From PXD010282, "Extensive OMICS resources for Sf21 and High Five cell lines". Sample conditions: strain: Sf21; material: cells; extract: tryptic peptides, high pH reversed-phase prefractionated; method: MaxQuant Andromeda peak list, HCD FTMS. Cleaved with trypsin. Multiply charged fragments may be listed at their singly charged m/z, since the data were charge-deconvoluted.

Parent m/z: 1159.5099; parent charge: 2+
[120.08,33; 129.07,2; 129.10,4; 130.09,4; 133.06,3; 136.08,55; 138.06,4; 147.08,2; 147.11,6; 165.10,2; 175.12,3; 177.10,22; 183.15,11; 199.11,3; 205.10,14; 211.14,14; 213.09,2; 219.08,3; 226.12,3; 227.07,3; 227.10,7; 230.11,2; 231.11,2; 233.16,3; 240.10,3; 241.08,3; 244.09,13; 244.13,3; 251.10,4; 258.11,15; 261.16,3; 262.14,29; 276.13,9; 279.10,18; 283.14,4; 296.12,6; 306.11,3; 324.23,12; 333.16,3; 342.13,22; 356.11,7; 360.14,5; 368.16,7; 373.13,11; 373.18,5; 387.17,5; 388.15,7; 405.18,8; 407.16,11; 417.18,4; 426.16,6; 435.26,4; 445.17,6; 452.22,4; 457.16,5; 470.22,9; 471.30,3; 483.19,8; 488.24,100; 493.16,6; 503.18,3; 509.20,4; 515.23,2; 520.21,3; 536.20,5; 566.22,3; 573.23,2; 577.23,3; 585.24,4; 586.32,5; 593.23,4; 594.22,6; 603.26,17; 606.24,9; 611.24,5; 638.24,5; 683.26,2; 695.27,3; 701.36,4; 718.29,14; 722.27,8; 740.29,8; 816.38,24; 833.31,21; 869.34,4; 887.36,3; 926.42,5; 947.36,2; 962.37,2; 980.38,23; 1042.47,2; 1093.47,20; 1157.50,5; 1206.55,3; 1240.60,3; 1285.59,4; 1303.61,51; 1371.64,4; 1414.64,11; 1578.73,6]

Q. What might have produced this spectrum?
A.
  GFYDQEFQPILFDDDPEDK, 99%

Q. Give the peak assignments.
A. immonium F = 120.08 | y1-H2O = 129.10 | y1-NH3 = 130.09 | immonium Y = 136.08 | y1 = 147.11 | a2 = 177.10 | PI-CO internal = 183.15 | PE-CO internal = 199.11 | b2 = 205.10 | PI internal = 211.14 | DP internal = 213.09 | QP internal = 226.12 | PE internal = 227.10 | QE-CO internal = 230.11 | LF-CO internal = 233.16 | QE-H2O internal = 240.10 | DQ internal = 244.09 | y2-H2O = 244.13 | YD-CO internal = 251.10 | QE internal = 258.11 | LF internal = 261.16 | y2 = 262.14 | FQ internal = 276.13 | YD internal = 279.10 | PIL internal = 324.23 | DPE internal = 342.13 | b3 = 368.16 | DQE internal = 373.13 | y3-H2O = 373.18 | QEF-H2O internal = 387.17 | QEF internal = 405.18 | YDQ internal = 407.16 | FYD internal = 426.16 | DDPE internal = 457.16 | y4-H2O = 470.22 | PILF internal = 471.30 | b4 = 483.19 | y4 = 488.24 | FDDD internal = 493.16 | DQEF internal = 520.21 | YDQE internal = 536.20 | PILFD internal = 586.32 | b5-H2O = 593.23 | b5-NH3 = 594.22 | y5 = 603.26 | b5 = 611.24 | y6 = 718.29 | b6-H2O = 722.27 | b6 = 740.29 | y7 = 833.31 | b7-H2O = 869.34 | b7 = 887.36 | y8-H2O = 962.37 | y8 = 980.38 | y9 = 1093.47 | y10 = 1206.55 | y11-H2O = 1285.59 | y11 = 1303.61 | y12-NH3 = 1414.64 | y13 = 1578.73

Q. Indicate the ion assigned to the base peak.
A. m/z 488.24: y4, the last 4 residues (PEDK), charge 1+.

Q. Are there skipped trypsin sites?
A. No missed sites.